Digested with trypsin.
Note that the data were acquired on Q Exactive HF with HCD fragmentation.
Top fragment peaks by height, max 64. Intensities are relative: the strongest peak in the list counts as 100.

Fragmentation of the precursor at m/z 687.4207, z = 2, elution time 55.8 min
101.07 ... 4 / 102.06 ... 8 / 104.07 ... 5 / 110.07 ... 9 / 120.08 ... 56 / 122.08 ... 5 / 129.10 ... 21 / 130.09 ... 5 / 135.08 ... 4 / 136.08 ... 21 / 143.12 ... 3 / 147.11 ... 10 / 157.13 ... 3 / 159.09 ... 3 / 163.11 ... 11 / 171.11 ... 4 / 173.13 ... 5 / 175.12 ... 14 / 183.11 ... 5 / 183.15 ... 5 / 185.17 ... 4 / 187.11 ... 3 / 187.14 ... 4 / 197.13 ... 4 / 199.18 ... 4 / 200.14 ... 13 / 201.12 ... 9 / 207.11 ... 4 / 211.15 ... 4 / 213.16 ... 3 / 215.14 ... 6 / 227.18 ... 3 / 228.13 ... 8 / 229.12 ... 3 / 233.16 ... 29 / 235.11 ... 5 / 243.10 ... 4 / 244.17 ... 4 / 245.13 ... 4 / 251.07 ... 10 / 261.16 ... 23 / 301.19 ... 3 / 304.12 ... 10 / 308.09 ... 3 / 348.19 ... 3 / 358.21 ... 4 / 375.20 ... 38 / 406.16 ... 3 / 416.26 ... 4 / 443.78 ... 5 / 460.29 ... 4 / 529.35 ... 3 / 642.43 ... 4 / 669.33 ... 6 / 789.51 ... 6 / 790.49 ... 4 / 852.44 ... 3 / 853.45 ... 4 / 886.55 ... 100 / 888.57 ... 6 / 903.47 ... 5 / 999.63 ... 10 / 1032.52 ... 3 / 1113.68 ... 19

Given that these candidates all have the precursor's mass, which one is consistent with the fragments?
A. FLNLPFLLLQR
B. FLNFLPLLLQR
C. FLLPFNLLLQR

The answer is FLNLPFLLLQR, option A.

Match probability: 0.99
Fragment ions: 101.07 imm. Q, 120.08 imm. F, 175.12 y1, 183.15 int LP-CO, 199.18 int LL-CO, 200.14 int LN-CO, 211.15 int LP, 227.18 int LL, 228.13 int LN, 233.16 a2, 245.13 int PF, 261.16 b2, 358.21 int LPF, 375.20 b3, 416.26 y3, 443.78 y7^2, 529.35 y4, 642.43 y5, 789.51 y6, 886.55 y7, 999.63 y8, 1113.68 y9